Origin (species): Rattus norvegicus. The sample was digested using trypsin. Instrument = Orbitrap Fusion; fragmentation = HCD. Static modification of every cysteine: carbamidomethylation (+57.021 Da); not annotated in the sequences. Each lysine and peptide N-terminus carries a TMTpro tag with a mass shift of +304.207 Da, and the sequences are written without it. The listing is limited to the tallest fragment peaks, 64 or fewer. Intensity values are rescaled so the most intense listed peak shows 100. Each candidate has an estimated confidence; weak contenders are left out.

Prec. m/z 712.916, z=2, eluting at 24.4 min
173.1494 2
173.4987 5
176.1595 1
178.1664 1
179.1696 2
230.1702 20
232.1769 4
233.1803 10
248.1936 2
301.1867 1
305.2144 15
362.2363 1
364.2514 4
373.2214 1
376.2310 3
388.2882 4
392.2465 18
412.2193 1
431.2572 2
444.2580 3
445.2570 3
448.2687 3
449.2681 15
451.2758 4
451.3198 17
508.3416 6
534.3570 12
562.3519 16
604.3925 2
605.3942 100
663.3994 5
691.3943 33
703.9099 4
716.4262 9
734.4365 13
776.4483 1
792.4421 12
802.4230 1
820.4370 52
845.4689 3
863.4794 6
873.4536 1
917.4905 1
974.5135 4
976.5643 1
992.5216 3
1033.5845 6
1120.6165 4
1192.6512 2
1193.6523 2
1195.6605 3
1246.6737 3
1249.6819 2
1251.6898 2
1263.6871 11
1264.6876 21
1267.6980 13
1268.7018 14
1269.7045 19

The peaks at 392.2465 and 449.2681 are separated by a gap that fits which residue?
It works out to 57.0216, which fits glycine (G) (residue mass 57.0215).

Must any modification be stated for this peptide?
No modifications to list.

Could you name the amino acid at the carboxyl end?
Lysine (K).

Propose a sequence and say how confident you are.
SGLEEPGK, 99%

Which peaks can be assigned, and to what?
605.39 (y3), 820.44 (b5), 691.39 (b4), 392.25 (b1), 451.32 (y1), 562.35 (b3), 449.27 (b2), 305.21 (cleaved tag), 734.44 (y4), 534.36 (a3), 792.44 (a5), 716.43 (y4-H2O), 863.48 (y5), 508.34 (y2), 1033.58 (y7), 663.40 (a4), 364.25 (a1), 703.91 (p-H2O++), 974.51 (b7), 845.47 (y5-H2O), 431.26 (b2-H2O), 976.56 (y6), 917.49 (b6), 802.42 (b5-H2O)

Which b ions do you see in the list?
b1, b2, b3, b4, b5, b6 and b7.

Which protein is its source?
Liprin-alpha-3 (Ppfia3, Q91Z79), residues 207 to 214; number of other genes with the same peptide: 1.

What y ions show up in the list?
y1, y2, y3, y4, y5, y6 and y7.

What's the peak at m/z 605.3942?
The ion y3 accounts for m/z 605.3942: the last 3 residues (PGK), charge 1+.